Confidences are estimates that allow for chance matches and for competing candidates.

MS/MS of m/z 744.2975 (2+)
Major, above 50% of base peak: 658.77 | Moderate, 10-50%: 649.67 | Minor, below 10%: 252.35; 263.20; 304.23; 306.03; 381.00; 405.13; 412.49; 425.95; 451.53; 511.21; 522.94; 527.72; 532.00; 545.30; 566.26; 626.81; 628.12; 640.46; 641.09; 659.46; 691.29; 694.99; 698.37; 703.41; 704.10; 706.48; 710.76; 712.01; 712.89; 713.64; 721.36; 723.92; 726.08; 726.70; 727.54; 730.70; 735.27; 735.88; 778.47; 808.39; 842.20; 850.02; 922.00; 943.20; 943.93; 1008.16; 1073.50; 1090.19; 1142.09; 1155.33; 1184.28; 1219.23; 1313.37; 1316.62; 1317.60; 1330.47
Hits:
1) GNPEM[Oxidation]TEM[Oxidation]DFER (confidence 99%)
Mods: oxidation on M5 and oxidation on M8
Molecular formula: C59H90N16O25S2
Calculated monoisotopic mass: 1486.5704 Da
Intensity explained: 59%
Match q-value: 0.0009
Fragment matches: 658.77 (y10^2), 649.67 (y10-H2O^2), 1090.19 (y8), 735.27 (prec-H2O^2), 842.20 (y6), 943.20 (y7), 1313.37 (b11), 1219.23 (y9), 381.00 (b4-NH3), 694.99 (y5-H2O), 304.23 (y2), 1184.28 (b10)

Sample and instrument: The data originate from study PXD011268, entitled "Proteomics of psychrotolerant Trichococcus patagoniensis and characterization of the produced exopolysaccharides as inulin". Sample organism: Trichococcus patagoniensis. Proteolysis: trypsin. Fragmentation: CID; instrument: LTQ Orbitrap. The fragment scans are low resolution (about ±0.5 m/z).